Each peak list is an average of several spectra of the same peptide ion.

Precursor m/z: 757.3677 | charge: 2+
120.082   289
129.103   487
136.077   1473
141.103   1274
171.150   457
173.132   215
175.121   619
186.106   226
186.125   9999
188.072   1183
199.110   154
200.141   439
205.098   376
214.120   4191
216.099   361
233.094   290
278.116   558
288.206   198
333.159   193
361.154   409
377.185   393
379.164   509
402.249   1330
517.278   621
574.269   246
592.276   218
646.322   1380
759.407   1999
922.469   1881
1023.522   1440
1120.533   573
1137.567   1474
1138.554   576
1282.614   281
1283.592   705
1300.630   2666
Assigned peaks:
m/z 175.121: y1 +R
m/z 288.206: y2 +L
m/z 402.249: y3 +N
m/z 517.278: y4 +D
m/z 646.322: y5 +E
m/z 759.407: y6 +I
m/z 922.469: y7 +Y
m/z 1023.522: y8 +T
m/z 1137.567: y9 +N
m/z 1300.630: y10 +Y
m/z 214.120: b2 +(+57.02)-GV
m/z 377.185: b3 +Y
m/z 592.276: b5 +NT
m/z 1120.533: y9-NH3
m/z 1282.614: y10-H2O
m/z 1283.592: y10-NH3
m/z 574.269: b5-H2O
m/z 186.125: a2
m/z 216.099: internal-NT
m/z 278.116: internal-YN
m/z 361.154: internal-YNT-H2O
m/z 379.164: internal-YNT
m/z 136.077: imm Y
m/z 1138.554: y9 isotope
Top candidate: (+57.02)-GVYNTYIEDNLR (confidence 0.99)
PTMs: carbamidomethylation on the N-terminus | Order not fixed by the main ion series: G1-V2

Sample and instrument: The analysed material came from Escherichia coli. Method used for fragmentation: HCD.